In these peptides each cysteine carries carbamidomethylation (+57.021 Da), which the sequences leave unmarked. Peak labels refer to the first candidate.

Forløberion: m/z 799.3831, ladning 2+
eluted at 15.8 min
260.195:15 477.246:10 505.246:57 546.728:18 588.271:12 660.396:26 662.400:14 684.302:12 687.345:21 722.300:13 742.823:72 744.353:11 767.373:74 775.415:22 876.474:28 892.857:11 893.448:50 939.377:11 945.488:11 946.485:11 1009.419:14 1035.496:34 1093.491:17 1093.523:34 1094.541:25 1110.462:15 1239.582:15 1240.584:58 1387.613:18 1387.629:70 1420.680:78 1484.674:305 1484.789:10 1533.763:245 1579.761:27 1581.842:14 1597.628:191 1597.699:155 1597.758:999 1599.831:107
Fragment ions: 260.195 [y2], 505.246 [b4], 660.396 [y6], 722.300 [b6], 775.415 [y7], 876.474 [y8], 1009.419 [b9], 1093.523 [y10], 1110.462 [b10], 1240.584 [y11], 1387.629 [y12], 1420.680 [y13-CH4SO], 1484.674 [y13], 1597.758 [p]
Call: LPM[Oxidation]FGCTDATQ[Deamidated]VLK (confidence 0.95)
Modified residues: oxidation on M3 and deamidation on Q11
Calculated mass: 1596.7528 Da
Mass error: -0.7 ppm
Bonds covered: 10 of 13
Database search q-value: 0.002
Neutral mass: 1596.752 Da
Order not fixed by the main ion series: G5-C6, Q11-V12, L13-K14

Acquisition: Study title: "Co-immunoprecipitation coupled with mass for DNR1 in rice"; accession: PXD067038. The sample under study is from Oryza sativa. The study seeks protein interactors of DNR1, a rice factor regulating nitrogen use efficiency. DNR1-Flag was immunoprecipitated from transgenic rice lines and co-purified proteins were identified by mass spectrometry. Sample conditions: strain: Zhonghua 11; genotype: pAct::DNR1-Flag transgenic; treatment: anti-Flag co-immunoprecipitation of DNR1-Flag; extract: anti-Flag immunoprecipitate, gel band. Enzyme: trypsin. Instrument: autoflex; fragmentation: CID.